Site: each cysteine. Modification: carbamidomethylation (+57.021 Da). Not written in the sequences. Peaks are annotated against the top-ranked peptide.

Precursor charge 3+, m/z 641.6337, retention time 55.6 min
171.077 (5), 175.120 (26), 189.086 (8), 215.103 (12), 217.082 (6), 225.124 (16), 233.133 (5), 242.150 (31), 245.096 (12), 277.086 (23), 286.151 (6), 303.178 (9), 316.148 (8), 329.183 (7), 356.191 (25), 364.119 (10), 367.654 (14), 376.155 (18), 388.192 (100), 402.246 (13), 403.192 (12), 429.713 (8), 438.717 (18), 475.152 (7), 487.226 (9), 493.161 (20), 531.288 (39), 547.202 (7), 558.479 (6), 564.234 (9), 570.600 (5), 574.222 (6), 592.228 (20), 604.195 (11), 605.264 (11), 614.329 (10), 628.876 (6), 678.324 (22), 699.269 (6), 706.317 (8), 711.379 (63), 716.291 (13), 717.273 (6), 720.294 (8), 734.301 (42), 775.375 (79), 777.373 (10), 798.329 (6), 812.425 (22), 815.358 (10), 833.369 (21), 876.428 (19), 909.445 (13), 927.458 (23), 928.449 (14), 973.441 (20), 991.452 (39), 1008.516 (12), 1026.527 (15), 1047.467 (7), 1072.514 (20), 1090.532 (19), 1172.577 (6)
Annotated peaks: 175.120 -> y1 | 189.086 -> int. SE-CO | 215.103 -> int. VD | 217.082 -> int. SE | 225.124 -> b2-NH3 | 242.150 -> b2 | 245.096 -> int. PM[+15.9949] | 277.086 -> int. EM[+15.9949] | 286.151 -> y2-NH3 | 303.178 -> y2 | 316.148 -> int. VDT | 329.183 -> b3 | 356.191 -> y6-CH4SO²⁺ | 364.119 -> int. SEM[+15.9949] | 376.155 -> int. M[+15.9949]EV | 388.192 -> y6²⁺ | 402.246 -> y3 | 429.713 -> y7-H2O²⁺ | 438.717 -> y7²⁺ | 487.226 -> y8-H2O²⁺ | 493.161 -> int. SEM[+15.9949]E | 531.288 -> y4 | 605.264 -> b5 | 614.329 -> y5-CH4SO | 678.324 -> y5 | 711.379 -> y6-CH4SO | 716.291 -> b6-H2O | 717.273 -> b6-NH3 | 734.301 -> b6 | 775.375 -> y6 | 812.425 -> y7-CH4SO | 815.358 -> b7-H2O | 833.369 -> b7 | 876.428 -> y7 | 927.458 -> y8-CH4SO | 973.441 -> y8-H2O | 991.452 -> y8 | 1026.527 -> y9-CH4SO | 1047.467 -> b9 | 1072.514 -> y9-H2O | 1090.532 -> y9 | 1172.577 -> y10-NH3
Match: LQSEM[+15.9949]EVVDTPM[+15.9949]EVQR
Assignment confidence: 99%
Competing matches: none close
Mods: oxidation on M5 and oxidation on M12; Precursor error: +1.6 ppm; Cleavages seen: 13 of 15; From protein: Enoyl reductase (ER) domain-containing protein (RvY_04203-1, A0A1D1UQV3); Position in protein: 455-470; Organism: Ramazzottius varieornatus; Neutral mass: 1921.879 Da; Stretches of unproven order: L1-Q2, E4-M5

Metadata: The study covers Ramazzottius varieornatus and Hypsibius exemplaris. Protein digestion was performed with trypsin. Mass spectrometer Orbitrap Exploris 480, fragmentation HCD.